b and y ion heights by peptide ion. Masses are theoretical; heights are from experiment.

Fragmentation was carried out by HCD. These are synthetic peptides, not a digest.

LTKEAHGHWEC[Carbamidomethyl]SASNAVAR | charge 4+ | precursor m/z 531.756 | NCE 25
175.119;9 y1
208.634;7 y4²⁺
215.139;10 b2
246.156;64 y2
265.656;14 y5²⁺
309.172;25 y6²⁺
345.224;87 y3
397.196;10 b10³⁺
416.262;76 y4
437.730;7 b8²⁺
450.540;34 b11³⁺
479.551;13 b12³⁺
503.230;15 b13³⁺
530.305;70 y5
570.255;15 b15³⁺
593.934;31 b16³⁺
594.597;25 y16³⁺
595.291;16 b10²⁺
617.337;100 y6
637.296;12 y17³⁺
670.978;12 y18³⁺
675.306;42 b11²⁺
688.374;10 y7
718.822;61 b12²⁺
754.341;73 b13²⁺
797.857;22 b14²⁺
854.878;19 b15²⁺

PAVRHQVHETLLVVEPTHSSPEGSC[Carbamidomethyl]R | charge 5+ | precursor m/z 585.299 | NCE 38
169.097;10 b2
175.119;19 y1
268.166;2 b3
335.150;5 y2
345.196;7 b6²⁺
352.190;4 b9³⁺
353.153;6 y6²⁺
385.872;14 b10³⁺
394.730;3 b7²⁺
422.182;6 y3
423.567;3 b11³⁺
424.267;4 b4
463.259;37 b8²⁺
479.203;31 y4
508.714;31 y9²⁺
527.781;59 b9²⁺
559.238;7 y10²⁺
561.326;3 b5
578.305;100 b10²⁺
607.765;43 y11²⁺
634.847;79 b11²⁺
689.384;9 b6
691.389;43 b12²⁺
705.298;42 y6
721.820;9 y13²⁺
740.923;8 b13²⁺
771.354;5 y14²⁺
788.453;26 b7
792.331;35 y7
879.362;55 y8
925.511;5 b8
1016.421;12 y9
1117.469;5 y10
1214.522;10 y11

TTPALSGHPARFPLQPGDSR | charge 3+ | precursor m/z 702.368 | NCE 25
203.103;23 b2
262.151;43 y2
531.252;6 y5
670.857;30 y12²⁺
739.387;10 y13²⁺
767.897;19 y14²⁺
787.926;5 b15²⁺
811.413;38 y15²⁺
867.955;13 y16²⁺
922.476;43 b18²⁺
952.000;100 y18²⁺

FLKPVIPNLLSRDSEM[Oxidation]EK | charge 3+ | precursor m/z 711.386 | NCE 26
147.113;2 y1
261.160;4 b2
389.255;3 b3
423.191;1 y3
486.307;1 b4
585.376;1 b5
639.265;1 y5
698.460;1 b6
717.848;11 y12²⁺
747.446;1 b13²⁺
774.390;4 y13²⁺
823.925;3 y14²⁺
872.451;100 y15²⁺
936.498;8 y16²⁺
993.522;1 b17²⁺
1110.510;1 y9
1434.689;3 y12